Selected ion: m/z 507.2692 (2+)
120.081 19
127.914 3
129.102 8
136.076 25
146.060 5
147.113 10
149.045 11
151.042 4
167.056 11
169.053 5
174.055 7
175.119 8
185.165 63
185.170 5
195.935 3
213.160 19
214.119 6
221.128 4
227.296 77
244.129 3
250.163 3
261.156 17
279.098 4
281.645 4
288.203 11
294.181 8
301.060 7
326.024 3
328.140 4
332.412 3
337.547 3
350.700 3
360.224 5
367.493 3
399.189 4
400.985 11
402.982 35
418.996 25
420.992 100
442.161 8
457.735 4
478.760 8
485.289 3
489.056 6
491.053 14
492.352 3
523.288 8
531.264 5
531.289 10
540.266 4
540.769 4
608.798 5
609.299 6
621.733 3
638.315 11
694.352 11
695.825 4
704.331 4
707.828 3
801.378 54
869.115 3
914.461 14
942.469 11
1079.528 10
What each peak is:
y1 147.113
y2 261.156
y3 360.224
y4 523.288
y5 638.315
y6 801.378
y7 914.461
y7^2+ 457.735
b2 213.160
y1-H2O 129.102
y2-NH3 244.129
a2 185.165
int. YDY 442.161
immonium Y 136.076
Likeliest peptide: VLYDYVNK - very strong
Chemical formula: C48H72N10O14
Monoisotopic mass: 1012.5229 Da
Error: +0.9 ppm
Intensity explained: 32%
Backbone bonds with an ion: 7 of 7
From protein: Apolipoprotein B-100 (APOB, P04114)
Position in protein: 4080-4087
Protein's organism: Homo sapiens
Order not fixed by the main ion series: none

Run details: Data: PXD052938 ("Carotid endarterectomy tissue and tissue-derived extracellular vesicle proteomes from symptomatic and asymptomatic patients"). The sample under study is from Homo sapiens. Cleavage enzyme: trypsin. Acquisition: HCD on Orbitrap Exploris 480.